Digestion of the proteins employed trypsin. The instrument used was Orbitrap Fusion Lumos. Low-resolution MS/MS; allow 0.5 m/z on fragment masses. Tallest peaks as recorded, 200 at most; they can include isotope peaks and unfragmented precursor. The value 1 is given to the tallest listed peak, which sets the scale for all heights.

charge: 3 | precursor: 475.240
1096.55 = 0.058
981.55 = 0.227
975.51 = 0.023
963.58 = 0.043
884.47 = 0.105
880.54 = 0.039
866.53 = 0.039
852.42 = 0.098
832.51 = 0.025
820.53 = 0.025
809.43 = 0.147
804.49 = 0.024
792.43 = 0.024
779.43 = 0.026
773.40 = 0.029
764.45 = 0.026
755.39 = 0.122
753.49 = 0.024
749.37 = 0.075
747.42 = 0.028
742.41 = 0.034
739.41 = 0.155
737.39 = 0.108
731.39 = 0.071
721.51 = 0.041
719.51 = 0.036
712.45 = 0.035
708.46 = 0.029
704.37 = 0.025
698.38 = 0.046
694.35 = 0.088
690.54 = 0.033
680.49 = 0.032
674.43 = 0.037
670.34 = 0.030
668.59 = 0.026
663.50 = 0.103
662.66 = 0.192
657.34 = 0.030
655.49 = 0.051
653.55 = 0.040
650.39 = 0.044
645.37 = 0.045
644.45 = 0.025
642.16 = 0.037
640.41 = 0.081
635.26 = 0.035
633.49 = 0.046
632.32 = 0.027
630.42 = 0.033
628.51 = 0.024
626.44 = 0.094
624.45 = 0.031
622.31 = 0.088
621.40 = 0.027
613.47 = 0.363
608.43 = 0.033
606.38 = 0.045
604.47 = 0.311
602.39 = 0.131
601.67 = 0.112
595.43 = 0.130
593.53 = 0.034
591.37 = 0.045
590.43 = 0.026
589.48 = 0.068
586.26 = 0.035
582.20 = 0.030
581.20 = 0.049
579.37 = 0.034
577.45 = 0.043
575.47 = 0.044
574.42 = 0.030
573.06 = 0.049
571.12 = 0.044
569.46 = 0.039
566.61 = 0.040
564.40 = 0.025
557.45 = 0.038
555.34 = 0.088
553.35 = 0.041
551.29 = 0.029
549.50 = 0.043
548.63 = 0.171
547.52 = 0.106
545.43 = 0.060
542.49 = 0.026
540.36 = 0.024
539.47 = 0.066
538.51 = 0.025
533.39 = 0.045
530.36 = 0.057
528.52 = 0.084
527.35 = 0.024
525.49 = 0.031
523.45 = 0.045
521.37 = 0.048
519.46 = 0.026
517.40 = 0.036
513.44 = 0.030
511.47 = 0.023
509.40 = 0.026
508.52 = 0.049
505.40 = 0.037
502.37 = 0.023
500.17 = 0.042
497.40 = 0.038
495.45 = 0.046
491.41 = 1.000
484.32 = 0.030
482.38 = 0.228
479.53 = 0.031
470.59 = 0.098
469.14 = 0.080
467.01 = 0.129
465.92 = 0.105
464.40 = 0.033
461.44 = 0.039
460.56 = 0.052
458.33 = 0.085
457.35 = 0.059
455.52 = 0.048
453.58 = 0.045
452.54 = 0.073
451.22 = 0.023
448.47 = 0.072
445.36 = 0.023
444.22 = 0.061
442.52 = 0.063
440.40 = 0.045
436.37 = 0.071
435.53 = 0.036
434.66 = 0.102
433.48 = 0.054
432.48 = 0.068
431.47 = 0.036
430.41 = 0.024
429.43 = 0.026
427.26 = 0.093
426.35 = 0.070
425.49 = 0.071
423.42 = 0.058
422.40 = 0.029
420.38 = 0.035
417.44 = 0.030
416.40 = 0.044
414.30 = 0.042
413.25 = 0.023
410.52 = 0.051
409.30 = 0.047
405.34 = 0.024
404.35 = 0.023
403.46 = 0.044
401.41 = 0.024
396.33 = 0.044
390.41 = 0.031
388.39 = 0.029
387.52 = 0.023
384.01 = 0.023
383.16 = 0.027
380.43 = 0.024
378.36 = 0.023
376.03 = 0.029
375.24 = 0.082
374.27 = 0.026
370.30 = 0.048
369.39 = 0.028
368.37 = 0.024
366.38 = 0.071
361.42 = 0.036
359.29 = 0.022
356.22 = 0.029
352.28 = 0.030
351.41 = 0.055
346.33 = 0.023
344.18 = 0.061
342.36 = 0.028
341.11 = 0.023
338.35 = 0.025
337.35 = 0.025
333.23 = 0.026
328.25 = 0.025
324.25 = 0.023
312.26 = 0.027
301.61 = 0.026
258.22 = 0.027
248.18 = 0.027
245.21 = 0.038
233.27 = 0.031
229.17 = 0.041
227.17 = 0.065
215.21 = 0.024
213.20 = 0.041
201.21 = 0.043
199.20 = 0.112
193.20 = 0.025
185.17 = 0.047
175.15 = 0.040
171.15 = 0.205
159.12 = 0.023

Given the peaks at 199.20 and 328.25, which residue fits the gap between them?
The gap is 129.05, which matches glutamate (E), residue mass 129.04.

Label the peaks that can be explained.
  491.41 y8^2
  613.47 y10^2
  604.47 y10-H2O^2
  482.38 y8-H2O^2
  981.55 y8
  171.15 a2
  548.63 y9^2
  755.39 y6
  199.20 b2
  737.39 y6-H2O
  884.47 y7
  626.44 y5
  427.26 y3
  555.34 y4
  1096.55 y9
  328.25 b3

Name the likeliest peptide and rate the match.
VVEDPEEAKH(+57.02)TI 85% / another sequence or form 15%

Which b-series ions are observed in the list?
b2 and b3.

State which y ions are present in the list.
y3, y4, y5, y6, y7, y8, y9 and y10.